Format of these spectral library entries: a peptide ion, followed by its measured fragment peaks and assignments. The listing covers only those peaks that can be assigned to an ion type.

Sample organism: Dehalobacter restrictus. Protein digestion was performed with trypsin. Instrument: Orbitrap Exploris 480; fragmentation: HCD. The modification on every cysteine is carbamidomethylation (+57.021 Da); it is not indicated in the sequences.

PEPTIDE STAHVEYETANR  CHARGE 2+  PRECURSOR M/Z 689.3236
110.071:576 <H immonium>
161.092:41 <a(2)>
171.076:85 <b(2)-H2O>
175.119:122 <y(1)>
181.108:68 <internal AH-CO>
189.087:45 <b(2)>
209.104:162 <internal AH>
209.140:132 <internal HV-CO>
237.135:131 <internal HV>
242.114:50 <b(3)-H2O>
272.136:35 <y(2)-NH3>
308.172:60 <internal AHV>
310.151:41 <internal TAH>
360.199:30 <y(3)>
369.188:285 <a(4)>
379.174:31 <b(4)-H2O>
397.183:477 <b(4)>
461.247:135 <y(4)>
468.256:139 <a(5)>
496.251:210 <b(5)>
559.765:441 <y(9) 2+>
590.289:122 <y(5)>
595.284:90 <y(10) 2+>
625.294:81 <b(6)>
680.319:45 <precursor-H2O 2+>
680.815:46 <precursor-NH3 2+>
753.352:341 <y(6)>
864.383:89 <y(7)-H2O>
882.394:999 <y(7)>
917.399:36 <b(8)>
981.463:891 <y(8)>
1118.521:162 <y(9)>
1189.557:55 <y(10)>
Match probability: 99%

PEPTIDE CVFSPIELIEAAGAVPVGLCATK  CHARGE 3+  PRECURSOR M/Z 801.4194
232.111:142 <a(2)>
243.134:80 <internal IE>
260.106:124 <b(2)>
340.188:52 <internal PIE>
356.218:61 <internal IEL>
423.234:65 <y(8) 2+>
453.271:57 <internal PIEL>
479.229:156 <y(4)>
494.206:76 <b(4)>
598.301:64 <internal PVGLCA>
649.332:172 <y(6)>
833.385:332 <b(7)>
845.454:999 <y(8)>
944.521:129 <y(9)>
946.468:324 <b(8)>
1072.580:278 <y(11)>
1214.655:58 <y(13)>
Match probability: 99%

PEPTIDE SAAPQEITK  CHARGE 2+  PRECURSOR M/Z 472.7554
129.102:627 <y(1)-H2O>
130.086:207 <y(1)-NH3>
131.081:285 <a(2)>
147.113:999 <y(1)>
159.076:420 <b(2)>
230.114:69 <b(3)>
349.689:32 <y(6)-NH3 2+>
355.161:94 <internal PQE>
358.203:320 <y(6) 2+>
426.198:41 <internal APQE>
468.244:79 <internal PQEI>
490.288:61 <y(4)>
601.321:41 <y(5)-NH3>
618.345:67 <y(5)>
715.398:374 <y(6)>
768.426:32 <y(7)-H2O>
786.434:112 <y(7)>
Match probability: 98%

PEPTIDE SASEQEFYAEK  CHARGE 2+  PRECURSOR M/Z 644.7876
120.081:294 <F immonium>
129.102:458 <y(1)-H2O>
130.086:192 <y(1)-NH3>
131.081:999 <a(2)>
136.076:186 <Y immonium>
147.113:340 <y(1)>
159.076:646 <b(2)>
228.098:175 <b(3)-H2O>
246.109:169 <b(3)>
347.192:375 <y(3)>
510.257:345 <y(4)>
657.324:309 <y(5)>
786.367:360 <y(6)>
897.399:296 <y(7)-NH3>
914.425:368 <y(7)>
1130.500:329 <y(9)>
Match probability: 99%